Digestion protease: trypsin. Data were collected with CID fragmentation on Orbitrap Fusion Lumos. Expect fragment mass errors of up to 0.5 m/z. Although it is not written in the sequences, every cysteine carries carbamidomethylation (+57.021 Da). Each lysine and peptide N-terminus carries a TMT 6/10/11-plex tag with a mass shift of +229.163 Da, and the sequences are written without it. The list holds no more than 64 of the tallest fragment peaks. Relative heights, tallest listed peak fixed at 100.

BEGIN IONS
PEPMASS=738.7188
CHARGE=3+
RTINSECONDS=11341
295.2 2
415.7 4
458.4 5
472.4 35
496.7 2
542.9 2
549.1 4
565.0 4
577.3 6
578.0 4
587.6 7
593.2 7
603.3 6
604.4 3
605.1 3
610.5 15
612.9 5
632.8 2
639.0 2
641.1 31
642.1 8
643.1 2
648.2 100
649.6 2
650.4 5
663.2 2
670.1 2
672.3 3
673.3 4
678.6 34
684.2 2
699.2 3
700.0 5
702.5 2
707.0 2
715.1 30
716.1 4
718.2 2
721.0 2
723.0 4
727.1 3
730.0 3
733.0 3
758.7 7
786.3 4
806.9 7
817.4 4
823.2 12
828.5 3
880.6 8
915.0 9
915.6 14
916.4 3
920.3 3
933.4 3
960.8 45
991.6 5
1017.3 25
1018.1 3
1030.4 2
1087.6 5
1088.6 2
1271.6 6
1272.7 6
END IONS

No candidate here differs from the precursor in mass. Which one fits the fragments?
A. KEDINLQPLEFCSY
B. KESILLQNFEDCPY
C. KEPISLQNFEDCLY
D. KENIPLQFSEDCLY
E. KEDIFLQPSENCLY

D, i.e. KENIPLQFSEDCLY. Count the b and y ions that match: 7 for A, 5 for B, 10 for C, 17 for D and 11 for E.

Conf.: 99%
Annotation:
295.2: y2
699.2: y5
786.3: y6
933.4: y7
1271.6: y10
587.6: b1
472.4: b4++
641.1: b7++
715.1: b8++
758.7: b9++
823.2: b10++
880.6: b11++
960.8: b12++
1017.3: b13++
915.6: a4